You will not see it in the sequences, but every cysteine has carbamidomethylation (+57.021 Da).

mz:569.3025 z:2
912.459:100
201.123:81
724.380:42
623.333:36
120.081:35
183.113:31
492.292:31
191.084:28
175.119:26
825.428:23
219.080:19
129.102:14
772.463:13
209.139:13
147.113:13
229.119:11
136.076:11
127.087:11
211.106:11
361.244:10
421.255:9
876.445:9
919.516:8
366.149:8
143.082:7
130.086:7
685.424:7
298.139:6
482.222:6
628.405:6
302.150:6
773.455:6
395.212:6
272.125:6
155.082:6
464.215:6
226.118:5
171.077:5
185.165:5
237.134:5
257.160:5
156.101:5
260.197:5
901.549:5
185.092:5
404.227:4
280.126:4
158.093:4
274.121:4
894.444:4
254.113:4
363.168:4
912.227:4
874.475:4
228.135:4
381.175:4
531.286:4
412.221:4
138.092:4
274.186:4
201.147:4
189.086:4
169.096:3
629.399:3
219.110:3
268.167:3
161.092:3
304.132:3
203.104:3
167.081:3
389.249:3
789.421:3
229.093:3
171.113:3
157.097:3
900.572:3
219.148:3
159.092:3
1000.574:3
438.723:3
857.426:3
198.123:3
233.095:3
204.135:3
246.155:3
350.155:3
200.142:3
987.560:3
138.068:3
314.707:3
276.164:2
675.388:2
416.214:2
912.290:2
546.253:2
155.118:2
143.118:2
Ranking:
1. M[Oxidation]AFSGPAVTLK (near certain, 99%)
Mods: oxidation on M1
Explained intensity: 21%
Cleavages seen: 7 of 10
Organism: Cupriavidus metallidurans
Order not shown by the fragments: M1-A2, P6-V8
Ions assigned:
120.081 immonium F
129.102 y1-18
130.086 y1-17
147.113 y1
155.082 b2-64
191.084 a2
219.080 b2
260.197 y2
302.150 b3-64
314.707 y6(2+)
361.244 y3
366.149 b3
628.405 y6
685.424 y7
772.463 y8
919.516 y9

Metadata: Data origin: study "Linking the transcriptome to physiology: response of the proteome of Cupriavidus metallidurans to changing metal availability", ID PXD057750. Sample species: Cupriavidus metallidurans CH34. The sample: medium: Tris-buffered mineral salt medium with sodium gluconate. Protease: trypsin. The peptide ions were fragmented by HCD; the mass spectrometer was Orbitrap Exploris 480.